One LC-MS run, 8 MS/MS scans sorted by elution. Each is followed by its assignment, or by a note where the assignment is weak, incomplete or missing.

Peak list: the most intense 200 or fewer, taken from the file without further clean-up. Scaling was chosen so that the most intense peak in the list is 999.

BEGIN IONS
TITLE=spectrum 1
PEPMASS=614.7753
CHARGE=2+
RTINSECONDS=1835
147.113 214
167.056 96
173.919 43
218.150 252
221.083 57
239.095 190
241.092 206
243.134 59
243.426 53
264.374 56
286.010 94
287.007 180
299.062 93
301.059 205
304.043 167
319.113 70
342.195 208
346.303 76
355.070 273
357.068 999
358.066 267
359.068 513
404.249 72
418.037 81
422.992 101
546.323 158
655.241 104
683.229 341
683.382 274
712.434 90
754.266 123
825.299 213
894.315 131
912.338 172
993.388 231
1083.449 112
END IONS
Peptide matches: {"C[+39.9949]C[+57.0215]LEHAASVAK": 0.90}
Peak identities: 683.229: b5+, 683.382: y7+, 218.150: y2+, 993.388: b9-H2O+, 147.113: y1+, 825.299: b7+, 342.195: y7++, 912.338: b8+, 304.043: b2+, 546.323: y6+, 894.315: b8-H2O+, 754.266: b6+, 404.249: y4+

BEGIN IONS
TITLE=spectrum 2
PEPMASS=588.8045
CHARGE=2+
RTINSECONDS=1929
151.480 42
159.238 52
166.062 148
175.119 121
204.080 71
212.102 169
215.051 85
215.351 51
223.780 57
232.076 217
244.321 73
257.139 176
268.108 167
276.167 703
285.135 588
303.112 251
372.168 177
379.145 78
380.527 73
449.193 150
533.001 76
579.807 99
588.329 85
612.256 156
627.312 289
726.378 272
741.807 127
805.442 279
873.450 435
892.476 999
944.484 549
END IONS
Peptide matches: {"FHSLSLTDTR": 0.80, "something unlisted": 0.20}
Peak identities: 892.476: y8+, 276.167: y2+, 285.135: b2+, 805.442: y7+, 372.168: b3+, 257.139: a2+, 175.119: y1+

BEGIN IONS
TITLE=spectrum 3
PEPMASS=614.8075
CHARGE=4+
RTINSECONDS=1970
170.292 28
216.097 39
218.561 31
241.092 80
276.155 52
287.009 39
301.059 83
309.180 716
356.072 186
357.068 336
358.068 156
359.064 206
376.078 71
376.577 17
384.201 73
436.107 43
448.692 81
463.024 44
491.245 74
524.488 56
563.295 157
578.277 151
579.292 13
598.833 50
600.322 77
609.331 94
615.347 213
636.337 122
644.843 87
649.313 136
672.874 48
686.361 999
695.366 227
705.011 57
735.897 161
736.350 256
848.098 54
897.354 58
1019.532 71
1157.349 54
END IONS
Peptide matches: {"FVHAQVIHSPTATVAC[+57.0215]SASSQEK selected as M+1": 0.99}
Peak identities: 686.361: b13-H2O++, 736.350: y7+, 695.366: b13++, 735.897: b14-H2O++, 578.277: y5+, 649.313: y6+, 644.843: b12++, 448.692: y8++, 600.322: b11-H2O++, 491.245: y4+, 384.201: b3+, 1019.532: b9+, 276.155: y2+, 216.097: int(SQ)

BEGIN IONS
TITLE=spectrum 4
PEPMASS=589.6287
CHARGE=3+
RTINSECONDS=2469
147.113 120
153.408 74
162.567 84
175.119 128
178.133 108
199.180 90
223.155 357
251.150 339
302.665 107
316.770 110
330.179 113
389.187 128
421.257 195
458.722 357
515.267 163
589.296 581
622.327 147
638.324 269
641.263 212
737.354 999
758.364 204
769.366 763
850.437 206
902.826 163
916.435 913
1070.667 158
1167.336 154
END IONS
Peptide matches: {"HLGLNSDIFMYRGDK selected as M+1": 0.99}
Peak identities: 737.354: b7+, 916.435: y7+, 769.366: y6+, 589.296: precursor+++, 458.722: y7++, 223.155: a2+, 251.150: b2+, 638.324: y5+, 850.437: b8+, 758.364: y13++, 421.257: b4+, 515.267: y8++, 622.327: b6+, 147.113: y1+, 302.665: b6-H2O++

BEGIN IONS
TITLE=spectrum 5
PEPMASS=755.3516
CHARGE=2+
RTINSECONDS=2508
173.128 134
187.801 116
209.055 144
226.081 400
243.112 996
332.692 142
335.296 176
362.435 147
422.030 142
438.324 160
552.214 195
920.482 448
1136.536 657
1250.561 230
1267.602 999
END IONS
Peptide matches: {"NQMTDLRFENEL": 0.80, "something unlisted": 0.20}
Peak identities: 1267.602: y10+, 243.112: b2+, 1136.536: y9+, 920.482: y7+, 226.081: b2-NH3+, 1250.561: y10-NH3+

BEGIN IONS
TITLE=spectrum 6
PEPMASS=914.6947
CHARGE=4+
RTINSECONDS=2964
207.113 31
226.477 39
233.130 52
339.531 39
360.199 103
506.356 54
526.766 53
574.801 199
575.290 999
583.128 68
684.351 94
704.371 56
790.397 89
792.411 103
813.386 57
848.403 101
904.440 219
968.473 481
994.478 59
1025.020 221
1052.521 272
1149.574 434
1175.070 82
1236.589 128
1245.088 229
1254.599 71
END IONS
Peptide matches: {"AYAQIHLDDMTVHQALQLGQDASPPYGIFN[+0.9840]GQR": 0.85, "something unlisted": 0.15}
Peak identities: 575.290: y10++, 968.473: b17++, 1149.574: y10+, 1052.521: y9+, 1245.088: b23-H2O++, 1025.020: b18++, 904.440: b16++, 1236.589: y11+, 360.199: y3+, 792.411: y7+, 684.351: b6+, 1175.070: b21++, 526.766: y9++, 207.113: a2+

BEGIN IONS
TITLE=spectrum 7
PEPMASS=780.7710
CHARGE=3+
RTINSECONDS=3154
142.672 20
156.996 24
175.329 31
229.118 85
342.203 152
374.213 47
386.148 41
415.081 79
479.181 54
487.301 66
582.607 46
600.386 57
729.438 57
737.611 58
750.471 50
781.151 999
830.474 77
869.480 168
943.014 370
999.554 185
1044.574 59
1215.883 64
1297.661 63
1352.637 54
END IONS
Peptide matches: {"IDLLFSLIKDHDVTELIAAGR selected as M+1": 0.99}
Peak identities: 943.014: y17++, 999.554: y18++, 869.480: y16++, 342.203: b3+, 229.118: b2+, 830.474: y8+, 487.301: y5+, 1044.574: y10+, 600.386: y6+, 374.213: y4+

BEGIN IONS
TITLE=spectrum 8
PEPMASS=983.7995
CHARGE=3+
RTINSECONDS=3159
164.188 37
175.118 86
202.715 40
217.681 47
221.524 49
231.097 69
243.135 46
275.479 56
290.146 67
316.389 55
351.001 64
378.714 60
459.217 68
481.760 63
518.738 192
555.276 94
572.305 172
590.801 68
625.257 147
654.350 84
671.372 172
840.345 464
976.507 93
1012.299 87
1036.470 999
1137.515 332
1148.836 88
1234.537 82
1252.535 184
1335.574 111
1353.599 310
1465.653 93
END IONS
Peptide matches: {"VSNSALVSAFM[+15.9949]TELETDTPVSQGDYDR selected as M+1": 0.90}
Peak identities: 1036.470: y9+, 840.345: y7+, 1137.515: y10+, 1353.599: y12+, 518.738: y9++, 1252.535: y11+, 572.305: b6+, 671.372: b7+, 625.257: y5+, 1335.574: y12-H2O+, 555.276: b6-NH3+, 976.507: b10+, 175.118: y1+, 654.350: b7-NH3+, 1234.537: y11-H2O+, 231.097: int(TE), 459.217: b5+, 290.146: y2+, 243.135: int(EL)

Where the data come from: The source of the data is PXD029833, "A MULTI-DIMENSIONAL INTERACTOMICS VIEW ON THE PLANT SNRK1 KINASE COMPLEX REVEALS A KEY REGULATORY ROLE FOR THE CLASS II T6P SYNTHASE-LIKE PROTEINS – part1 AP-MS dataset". Sample origin: Arabidopsis thaliana. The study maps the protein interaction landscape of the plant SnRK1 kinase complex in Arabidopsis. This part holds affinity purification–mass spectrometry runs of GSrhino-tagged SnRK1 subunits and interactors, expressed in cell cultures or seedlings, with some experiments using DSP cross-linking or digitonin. Proteolysis: trypsin.